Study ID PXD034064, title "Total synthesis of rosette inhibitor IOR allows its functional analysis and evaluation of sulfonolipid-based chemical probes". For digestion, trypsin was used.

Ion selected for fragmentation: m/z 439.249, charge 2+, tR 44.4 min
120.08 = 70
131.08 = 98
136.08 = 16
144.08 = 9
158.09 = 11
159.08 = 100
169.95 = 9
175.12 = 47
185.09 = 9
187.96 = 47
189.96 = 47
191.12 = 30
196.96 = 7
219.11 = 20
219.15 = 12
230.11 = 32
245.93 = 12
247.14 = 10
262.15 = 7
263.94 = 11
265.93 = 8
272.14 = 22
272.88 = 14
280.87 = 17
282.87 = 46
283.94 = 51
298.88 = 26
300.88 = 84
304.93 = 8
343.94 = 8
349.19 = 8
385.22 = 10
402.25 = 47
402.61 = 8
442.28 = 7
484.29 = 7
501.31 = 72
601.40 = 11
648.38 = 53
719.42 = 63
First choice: SAAFVLNR, 99%
Modifications: none | Molecular formula: C39H64N12O11 | Calculated mass: 876.4818 Da | Intensity explained: 60% | Bond coverage: 5 of 7 | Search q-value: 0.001 | Protein match: Uncharacterized protein (PTSG_09541, F2ULA7) | Position in protein: 2143-2150 | Organism: Salpingoeca rosetta | Observed mass: 876.483 Da | Order not fixed by the main ion series: S1-A2, L6-N7
Matched peaks: b2 = 159.08, a2 = 131.08, y4 = 501.31, F immonium = 120.08, y6 = 719.42, y5 = 648.38, y1 = 175.12, y3 = 402.25, b3 = 230.11, int(AF-CO) = 191.12, y2-NH3 = 272.14, int(AF) = 219.11, int(FV-CO) = 219.15, y1-NH3 = 158.09, y3-NH3 = 385.22, int(FV) = 247.14, y4-NH3 = 484.29